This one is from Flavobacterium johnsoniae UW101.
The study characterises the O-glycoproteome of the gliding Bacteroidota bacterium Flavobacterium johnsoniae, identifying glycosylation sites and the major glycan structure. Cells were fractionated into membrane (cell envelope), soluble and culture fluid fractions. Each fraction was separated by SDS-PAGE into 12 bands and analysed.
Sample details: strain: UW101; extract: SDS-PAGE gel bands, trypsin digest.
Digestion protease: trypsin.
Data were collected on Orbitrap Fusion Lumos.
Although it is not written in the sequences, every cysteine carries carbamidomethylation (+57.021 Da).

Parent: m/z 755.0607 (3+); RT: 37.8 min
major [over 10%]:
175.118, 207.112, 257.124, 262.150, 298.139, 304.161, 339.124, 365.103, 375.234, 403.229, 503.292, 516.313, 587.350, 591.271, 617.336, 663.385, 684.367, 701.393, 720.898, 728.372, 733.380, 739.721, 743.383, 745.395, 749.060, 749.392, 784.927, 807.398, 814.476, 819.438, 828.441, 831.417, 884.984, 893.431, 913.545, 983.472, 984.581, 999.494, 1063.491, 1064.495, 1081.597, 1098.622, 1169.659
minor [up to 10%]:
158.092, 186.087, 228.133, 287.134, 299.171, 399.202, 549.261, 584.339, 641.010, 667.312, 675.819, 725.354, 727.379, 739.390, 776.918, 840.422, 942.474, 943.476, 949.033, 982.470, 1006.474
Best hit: INDKLSQDRANAVLNALVER and an aluminium ion in place of three protons (+23.958 Da), position not fixed by the fragments
Confidence: 90%
Species: Flavobacterium johnsoniae
Assignments:
158.092 → y1-NH3
175.118 → y1
186.087 → internal AN
228.133 → b2
257.124 → internal ANA
287.134 → y2-NH3
299.171 → internal LNA
304.161 → y2
339.124 → a3
403.229 → y3
516.313 → y4
587.350 → y5
591.271 → b5-NH3
663.385 → y12++
667.312 → b12-NH3++
675.819 → b12++
684.367 → y6-NH3
701.393 → y6
720.898 → y13++
725.354 → b13++
749.060 → p-H2O+++
749.392 → p-NH3+++
784.927 → y14++
814.476 → y7
819.438 → y15-H2O++
828.441 → y15++
884.984 → y16++
913.545 → y8
949.033 → y17++
984.581 → y9
1081.597 → y10-NH3
1098.622 → y10
1169.659 → y11